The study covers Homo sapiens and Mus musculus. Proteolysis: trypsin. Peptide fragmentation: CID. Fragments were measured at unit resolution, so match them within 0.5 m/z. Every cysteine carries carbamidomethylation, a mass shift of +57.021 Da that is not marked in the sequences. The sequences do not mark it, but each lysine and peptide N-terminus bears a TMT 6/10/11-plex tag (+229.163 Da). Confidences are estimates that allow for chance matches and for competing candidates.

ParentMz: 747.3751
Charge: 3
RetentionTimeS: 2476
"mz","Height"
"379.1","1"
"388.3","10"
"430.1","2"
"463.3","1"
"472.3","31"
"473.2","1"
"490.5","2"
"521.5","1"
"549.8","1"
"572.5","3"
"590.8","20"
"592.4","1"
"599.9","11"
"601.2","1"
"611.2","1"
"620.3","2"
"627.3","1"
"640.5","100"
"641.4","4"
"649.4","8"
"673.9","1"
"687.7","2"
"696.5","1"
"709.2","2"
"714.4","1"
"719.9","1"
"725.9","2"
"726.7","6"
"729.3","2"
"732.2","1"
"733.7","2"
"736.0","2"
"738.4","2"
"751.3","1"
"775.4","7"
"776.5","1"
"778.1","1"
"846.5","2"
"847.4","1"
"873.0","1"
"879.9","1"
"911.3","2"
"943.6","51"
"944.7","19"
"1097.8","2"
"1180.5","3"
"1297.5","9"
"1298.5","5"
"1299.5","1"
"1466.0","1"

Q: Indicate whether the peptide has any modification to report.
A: No, none to report.

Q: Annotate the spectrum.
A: y(5)++ 388.3, y(2)-H2O or y(7)++ 472.3, y(9)++ 572.5, b(8)-H2O++ 590.8, b(8)++ 599.9, b(9)-H2O++ 640.5, b(9)++ 649.4, y(5) 775.4, y(5) iso1 776.5, b(5) 911.3, y(7) 943.6, y(7) iso1 944.7, b(8)-H2O 1180.5, b(9) 1297.5, b(9) iso1 1298.5

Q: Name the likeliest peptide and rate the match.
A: DQFMCGETVPAPSTNK
Certainty: confident, 99%

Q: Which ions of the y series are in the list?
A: y5, y7 and y9.

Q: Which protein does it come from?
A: Diphthamide biosynthesis protein 3 (Dph3, Q8K0W9, Mus musculus), residues 62 to 77.

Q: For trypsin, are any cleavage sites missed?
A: None.

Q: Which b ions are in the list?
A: b5, b8 and b9.